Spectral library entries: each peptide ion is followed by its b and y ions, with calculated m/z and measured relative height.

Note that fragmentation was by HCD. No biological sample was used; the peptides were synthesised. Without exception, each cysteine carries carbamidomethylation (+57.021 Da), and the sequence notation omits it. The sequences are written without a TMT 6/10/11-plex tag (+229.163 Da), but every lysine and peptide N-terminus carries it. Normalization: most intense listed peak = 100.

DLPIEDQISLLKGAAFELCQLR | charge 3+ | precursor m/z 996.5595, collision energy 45
1835.041:1 [y14]
1634.925:2 [y12]
1521.841:3 [y11]
1240.662:2 [b9]
1164.583:15 [y10]
1153.630:3 [b8]
1107.562:4 [y9]
1040.546:10 [b7]
1036.524:4 [y8]
976.577:1 [b14++]
965.487:3 [y7]
941.059:1 [b13++]
918.024:1 [y14++]
912.488:21 [b6]
818.419:3 [y6]
817.966:1 [y12++]
797.461:10 [b5]
761.424:2 [y11++]
689.376:12 [y5]
668.418:17 [b4]
576.292:4 [y4]
555.334:12 [b3]
458.281:37 [b2]
416.262:3 [y3]
345.197:100 [b1]
288.203:3 [y2]
175.119:14 [y1]

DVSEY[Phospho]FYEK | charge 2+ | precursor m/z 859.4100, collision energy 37
1373.623:5 [y8]
1342.544:8 [b8]
1274.554:9 [y7]
1213.502:7 [b7]
1187.522:3 [y6]
1058.480:8 [y5]
1050.438:12 [b6]
903.370:19 [b5]
815.450:17 [y4]
668.382:25 [y3]
660.340:37 [b4]
531.298:21 [b3]
505.318:29 [y2]
444.266:42 [b2]
376.276:60 [y1]
345.197:100 [b1]

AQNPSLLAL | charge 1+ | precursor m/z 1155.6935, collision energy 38
1024.599:6 [b8]
953.562:16 [b7]
840.478:38 [b6]
727.394:57 [b5]
640.362:16 [b4]
613.392:2 [y6]
543.309:100 [b3]
429.266:83 [b2]
301.207:60 [b1]
203.139:2 [y2]

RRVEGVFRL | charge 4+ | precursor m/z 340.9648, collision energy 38
720.404:9 [y6]
591.361:20 [y5]
537.325:18 [b7++]
534.340:11 [y4]
463.790:18 [b6++]
435.271:100 [y3]
414.256:45 [b5++]
385.745:30 [b4++]
321.224:5 [b3++]
309.529:7 [b6+++]
288.203:34 [y2]
276.506:34 [b5+++]
271.690:14 [b2++]
257.499:50 [b4+++]
214.485:5 [b3+++]
193.639:7 [b1++]
181.462:25 [b2+++]
132.102:9 [y1]

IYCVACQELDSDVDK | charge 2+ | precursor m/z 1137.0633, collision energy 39
1508.710:5 [y11]
1481.697:7 [b10]
1437.673:7 [y10]
1366.670:4 [b9]
1277.642:6 [y9]
1253.586:12 [b8]
1149.584:7 [y8]
1124.543:5 [b7]
1020.541:12 [y7]
996.484:10 [b6]
907.457:15 [y6]
836.454:28 [b5]
792.430:41 [y5]
765.417:26 [b4]
705.398:10 [y4]
666.348:62 [b3]
590.371:38 [y3]
506.318:36 [b2]
491.303:24 [y2]
376.276:100 [y1]
343.254:66 [b1]

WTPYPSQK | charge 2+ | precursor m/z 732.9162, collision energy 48
948.535:5 [y6]
851.482:7 [y5]
777.413:3 [b4]
688.419:68 [y4]
614.350:1 [b3]
591.366:28 [y3]
517.297:39 [b2]
504.334:26 [y2]
416.250:100 [b1]
376.276:55 [y1]
344.713:2 [y4++]

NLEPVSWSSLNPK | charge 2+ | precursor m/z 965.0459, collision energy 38
1472.795:1 [y11]
1456.763:4 [b11]
1343.752:10 [y10]
1342.720:2 [b10]
1229.636:3 [b9]
1147.631:5 [y8]
1142.604:2 [b8]
1060.599:4 [y7]
1055.572:2 [b7]
874.520:8 [y6]
869.493:8 [b6]
787.488:6 [y5]
782.461:11 [b5]
700.456:4 [y4]
683.393:8 [b4]
587.371:22 [y3]
586.340:70 [b3]
473.328:100 [y2]
457.297:32 [b2]
376.276:15 [y1]
344.213:44 [b1]

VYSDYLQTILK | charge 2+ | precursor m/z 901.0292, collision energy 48
1098.567:4 [b7]
970.508:9 [b6]
857.424:24 [b5]
831.550:2 [y5]
703.492:5 [y4]
694.361:99 [b4]
602.444:6 [y3]
579.334:11 [b3]
492.302:25 [b2]
489.360:24 [y2]
376.276:51 [y1]
329.239:100 [b1]

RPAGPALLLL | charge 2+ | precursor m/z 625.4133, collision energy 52
892.557:9 [b7]
864.555:72 [y9]
779.473:47 [b6]
708.435:17 [b5]
611.383:18 [b4]
554.361:5 [b3]
503.324:1 [b8++]
483.324:3 [b2]
446.782:13 [b7++]
390.240:84 [b6++]
386.271:59 [b1]
358.270:3 [y3]
354.721:100 [b5++]
245.186:11 [y2]
132.102:9 [y1]

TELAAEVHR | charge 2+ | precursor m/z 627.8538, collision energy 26
611.326:9 [y5]
573.345:16 [b3]
540.798:16 [b8++]
540.289:5 [y4]
460.260:31 [b2]
411.246:42 [y3]
331.218:17 [b1]
312.178:9 [y2]
175.119:100 [y1]